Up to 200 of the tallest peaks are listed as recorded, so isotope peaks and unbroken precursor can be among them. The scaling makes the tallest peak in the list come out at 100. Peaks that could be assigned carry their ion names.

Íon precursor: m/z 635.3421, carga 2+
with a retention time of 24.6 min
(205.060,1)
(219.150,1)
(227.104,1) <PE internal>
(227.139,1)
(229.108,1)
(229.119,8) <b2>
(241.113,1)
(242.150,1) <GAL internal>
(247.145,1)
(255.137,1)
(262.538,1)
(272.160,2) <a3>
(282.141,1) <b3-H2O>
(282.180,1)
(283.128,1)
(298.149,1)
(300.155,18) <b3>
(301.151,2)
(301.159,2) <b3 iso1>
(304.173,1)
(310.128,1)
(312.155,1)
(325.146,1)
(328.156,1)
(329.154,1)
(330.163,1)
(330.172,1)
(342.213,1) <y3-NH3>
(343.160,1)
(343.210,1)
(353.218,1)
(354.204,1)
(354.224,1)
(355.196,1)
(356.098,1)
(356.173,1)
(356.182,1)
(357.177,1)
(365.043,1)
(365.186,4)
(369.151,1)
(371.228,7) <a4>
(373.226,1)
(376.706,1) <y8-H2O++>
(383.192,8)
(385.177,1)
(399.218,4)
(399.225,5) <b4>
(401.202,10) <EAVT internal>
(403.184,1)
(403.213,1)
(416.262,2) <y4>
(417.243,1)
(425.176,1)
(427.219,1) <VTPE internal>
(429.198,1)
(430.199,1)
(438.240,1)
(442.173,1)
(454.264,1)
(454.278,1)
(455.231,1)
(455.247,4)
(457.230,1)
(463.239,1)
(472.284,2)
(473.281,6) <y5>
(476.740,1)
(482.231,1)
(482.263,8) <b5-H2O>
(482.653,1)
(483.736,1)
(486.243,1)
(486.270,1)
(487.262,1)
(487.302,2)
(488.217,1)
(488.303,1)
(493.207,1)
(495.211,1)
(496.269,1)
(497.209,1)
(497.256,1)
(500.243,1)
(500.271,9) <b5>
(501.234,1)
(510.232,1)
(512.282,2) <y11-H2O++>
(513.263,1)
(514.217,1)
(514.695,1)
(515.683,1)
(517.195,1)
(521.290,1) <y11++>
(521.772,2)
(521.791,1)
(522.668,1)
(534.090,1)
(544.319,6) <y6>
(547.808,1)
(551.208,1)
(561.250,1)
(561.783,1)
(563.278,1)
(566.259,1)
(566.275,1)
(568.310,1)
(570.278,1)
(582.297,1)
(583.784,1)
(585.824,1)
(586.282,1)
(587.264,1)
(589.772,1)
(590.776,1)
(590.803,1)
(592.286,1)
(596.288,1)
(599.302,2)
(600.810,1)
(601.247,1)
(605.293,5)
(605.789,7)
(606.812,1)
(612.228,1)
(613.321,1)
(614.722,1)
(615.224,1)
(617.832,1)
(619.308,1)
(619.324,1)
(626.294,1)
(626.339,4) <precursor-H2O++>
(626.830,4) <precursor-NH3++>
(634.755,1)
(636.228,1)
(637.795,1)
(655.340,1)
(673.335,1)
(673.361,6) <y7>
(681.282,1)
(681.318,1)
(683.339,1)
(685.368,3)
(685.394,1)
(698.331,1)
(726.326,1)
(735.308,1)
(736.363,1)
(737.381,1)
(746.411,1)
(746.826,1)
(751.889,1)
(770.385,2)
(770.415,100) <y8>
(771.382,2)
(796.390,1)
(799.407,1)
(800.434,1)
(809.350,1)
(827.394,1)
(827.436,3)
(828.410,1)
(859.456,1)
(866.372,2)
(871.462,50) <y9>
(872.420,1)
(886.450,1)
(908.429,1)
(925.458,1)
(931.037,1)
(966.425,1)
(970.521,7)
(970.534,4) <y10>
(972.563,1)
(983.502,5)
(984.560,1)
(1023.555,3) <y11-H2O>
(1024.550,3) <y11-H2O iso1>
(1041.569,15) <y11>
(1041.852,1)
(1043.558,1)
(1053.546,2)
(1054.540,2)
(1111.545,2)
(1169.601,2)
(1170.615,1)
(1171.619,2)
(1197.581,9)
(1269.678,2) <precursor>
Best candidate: VEAVTPEAGGALR (0.99)
Modified residues: none
Chemical formula: C54H92N16O19
Calculated monoisotopic mass: 1268.6725 Da
Mass error: -2.2 ppm
Matched intensity: 61%
Bonds covered: 8 of 12
Source protein: Riboflavin synthase (CCNA_00930, A0A0H3C6P4)
Residues: 12-24
Species: Caulobacter vibrioides
Stretches of unproven order: V1-E2, G10-R13

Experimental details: The sample material stems from Caulobacter vibrioides NA1000. Sample conditions: strain: NA1000; medium: PYE. The peptides come from proteins digested with trypsin. Instrument | timsTOF Pro.